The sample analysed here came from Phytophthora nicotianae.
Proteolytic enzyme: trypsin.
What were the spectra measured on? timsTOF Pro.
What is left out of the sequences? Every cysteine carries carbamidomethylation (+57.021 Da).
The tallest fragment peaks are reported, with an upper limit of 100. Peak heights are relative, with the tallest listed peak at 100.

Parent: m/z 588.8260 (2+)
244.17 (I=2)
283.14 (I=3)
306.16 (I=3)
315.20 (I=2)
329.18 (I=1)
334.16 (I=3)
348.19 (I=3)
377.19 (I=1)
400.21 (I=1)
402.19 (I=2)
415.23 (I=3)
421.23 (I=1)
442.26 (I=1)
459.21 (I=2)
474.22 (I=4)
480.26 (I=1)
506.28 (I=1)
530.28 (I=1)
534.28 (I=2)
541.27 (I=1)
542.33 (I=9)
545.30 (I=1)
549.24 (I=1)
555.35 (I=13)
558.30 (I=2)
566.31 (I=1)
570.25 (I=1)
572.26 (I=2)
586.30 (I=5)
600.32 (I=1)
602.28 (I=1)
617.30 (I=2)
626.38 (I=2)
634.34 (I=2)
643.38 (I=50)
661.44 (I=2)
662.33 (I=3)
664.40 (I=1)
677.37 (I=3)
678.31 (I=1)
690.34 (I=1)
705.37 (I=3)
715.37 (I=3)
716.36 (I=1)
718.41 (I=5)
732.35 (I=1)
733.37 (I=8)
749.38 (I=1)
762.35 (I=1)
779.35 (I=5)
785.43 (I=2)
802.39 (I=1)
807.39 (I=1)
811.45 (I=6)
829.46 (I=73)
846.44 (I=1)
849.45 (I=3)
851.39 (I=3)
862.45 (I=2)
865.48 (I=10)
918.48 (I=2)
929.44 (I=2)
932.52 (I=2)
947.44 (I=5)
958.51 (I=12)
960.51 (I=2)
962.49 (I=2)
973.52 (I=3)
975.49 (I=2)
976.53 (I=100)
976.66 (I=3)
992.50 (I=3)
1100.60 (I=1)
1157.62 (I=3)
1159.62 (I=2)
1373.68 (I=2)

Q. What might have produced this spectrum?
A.
#1 SIFWTNLAPK (99%)

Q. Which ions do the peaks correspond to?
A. {"y5": 542.33, "y6": 643.38, "y7": 829.46, "y7++": 415.23, "y8": 976.53, "b3": 348.19, "b4": 534.28, "b7": 862.45, "y7-H2O": 811.45, "y8-H2O": 958.51, "b5-H2O": 617.30, "a4": 506.28, "int(FW-CO)": 306.16, "int(TNL)": 329.18, "int(FW)": 334.16, "int(FWTN)": 549.24}

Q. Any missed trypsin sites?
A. No, none.

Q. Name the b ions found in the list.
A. b3, b4 and b7.